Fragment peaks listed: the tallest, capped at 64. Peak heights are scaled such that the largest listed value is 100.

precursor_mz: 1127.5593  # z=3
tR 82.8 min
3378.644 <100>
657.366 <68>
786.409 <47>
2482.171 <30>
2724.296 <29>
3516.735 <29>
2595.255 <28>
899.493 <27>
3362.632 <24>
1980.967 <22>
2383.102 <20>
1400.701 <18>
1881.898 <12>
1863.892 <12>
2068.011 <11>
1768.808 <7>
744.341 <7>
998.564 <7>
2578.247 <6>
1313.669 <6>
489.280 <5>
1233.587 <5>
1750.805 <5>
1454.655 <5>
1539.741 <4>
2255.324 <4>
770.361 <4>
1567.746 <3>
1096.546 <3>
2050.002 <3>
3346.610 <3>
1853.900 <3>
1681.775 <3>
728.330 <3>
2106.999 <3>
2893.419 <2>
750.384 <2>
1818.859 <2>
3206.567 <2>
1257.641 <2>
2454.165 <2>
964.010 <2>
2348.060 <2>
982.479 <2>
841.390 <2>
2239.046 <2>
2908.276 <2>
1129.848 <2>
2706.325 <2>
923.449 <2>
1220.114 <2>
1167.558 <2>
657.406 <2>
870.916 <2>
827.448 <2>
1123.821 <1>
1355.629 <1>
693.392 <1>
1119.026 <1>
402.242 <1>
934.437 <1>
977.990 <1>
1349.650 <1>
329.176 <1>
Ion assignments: y3 +NLR = 402.242 | y4 +S = 489.280 | y6 +PA = 657.366 | y7 +E = 786.409 | y8 +I = 899.493 | y9 +V = 998.564 | y12 +GEE = 1313.669 | y13 +S = 1400.701 | y14++ +V = 750.384 | y18++ = 964.010 | b6 = 693.392 | b10 = 1096.546 | b13 +DDQ = 1454.655 | b14 +L = 1567.746 | b15 +N = 1681.775 | b15++ = 841.390 | b16 +S = 1768.808 | b17 +L = 1881.898 | b18 +V = 1980.967 | b19 +S = 2068.011 | b22 +GEE = 2383.102 | b23 +V = 2482.171 | b24 +I = 2595.255 | b25 +E = 2724.296 | b30 = 3206.567 | b16-H2O = 1750.805 | b17-H2O = 1863.892 | b18-NH3++ = 982.479 | b19-H2O = 2050.002 | b20-H2O = 2106.999 | b21-NH3++ = 1119.026 | b24-NH3 = 2578.247 | a14 = 1539.741 | a17 = 1853.900 | a23 = 2454.165
Ranking:
1. ELITHVC(+57.02)SGVDDQLNSLVSGEEVIEPASNLR: 0.99
PTMs: carbamidomethylation on C7
Calculated mass: 3379.6566 Da
Precursor mass error: -0.1 ppm
Share of listed intensity explained: 66%
Bonds covered: 16 of 30
Neutral mass: 3379.656 Da

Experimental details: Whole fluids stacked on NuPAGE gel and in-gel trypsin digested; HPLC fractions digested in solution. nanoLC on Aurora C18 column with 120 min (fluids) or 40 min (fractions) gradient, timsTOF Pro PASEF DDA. Digestion: trypsin. Acquired on timsTOF Pro.